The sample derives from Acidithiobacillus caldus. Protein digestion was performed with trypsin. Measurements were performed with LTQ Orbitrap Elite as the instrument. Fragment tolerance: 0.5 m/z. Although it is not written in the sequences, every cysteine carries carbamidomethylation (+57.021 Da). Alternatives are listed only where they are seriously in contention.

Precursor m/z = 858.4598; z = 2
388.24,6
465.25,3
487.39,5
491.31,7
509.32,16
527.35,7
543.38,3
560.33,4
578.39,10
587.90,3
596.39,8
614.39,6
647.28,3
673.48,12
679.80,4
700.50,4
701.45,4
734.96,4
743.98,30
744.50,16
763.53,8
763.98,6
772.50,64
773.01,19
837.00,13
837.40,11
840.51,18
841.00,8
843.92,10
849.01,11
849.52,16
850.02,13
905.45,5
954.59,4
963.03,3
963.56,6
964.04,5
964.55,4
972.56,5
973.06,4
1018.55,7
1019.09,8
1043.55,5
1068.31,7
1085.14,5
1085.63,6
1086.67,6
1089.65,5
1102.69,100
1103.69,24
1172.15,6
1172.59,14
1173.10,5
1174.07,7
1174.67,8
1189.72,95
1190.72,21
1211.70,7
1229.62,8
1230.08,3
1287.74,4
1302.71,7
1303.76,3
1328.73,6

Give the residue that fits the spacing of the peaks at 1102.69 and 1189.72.
The residue matching the gap of 87.03 is serine (S), residue mass 87.03.

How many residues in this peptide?
16 amino acid residues.

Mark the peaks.
388.24	y3 +QLK
487.39	y4 +V
673.48	y5 +W
744.50	y6 +A
1102.69	y9 +PFN
1189.72	y10 +S
1302.71	y11 +L
743.98	y13++ +PS
772.50	y14++ +G
527.35	b6
614.39	b7 +S
972.56	b10 +PFN
1043.55	b11 +A
1229.62	b12 +W
1328.73	b13 +V
1085.63	y9-NH3
1172.59	y10-NH3
763.53	y14-H2O++
509.32	b6-H2O
596.39	b7-H2O
954.59	b10-H2O
1211.70	b12-H2O
840.51	b9-H2O or y7-H2O
849.52	precursor-H2O++
1103.69	y9 isotope
1190.72	y10 isotope
1303.76	y11 isotope

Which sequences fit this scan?
  TAGPSLSPFNAWVQLK [secure, 99%]

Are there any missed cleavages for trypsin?
None.

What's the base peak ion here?
The identity of the m/z 1102.69 peak is y9: the last 9 residues (PFNAWVQLK), charge 1+.

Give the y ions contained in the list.
y3, y4, y5, y6, y9, y10, y11, y13 and y14.

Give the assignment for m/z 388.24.
The peak at m/z 388.24 is y3: the last 3 residues (QLK), charge 1+.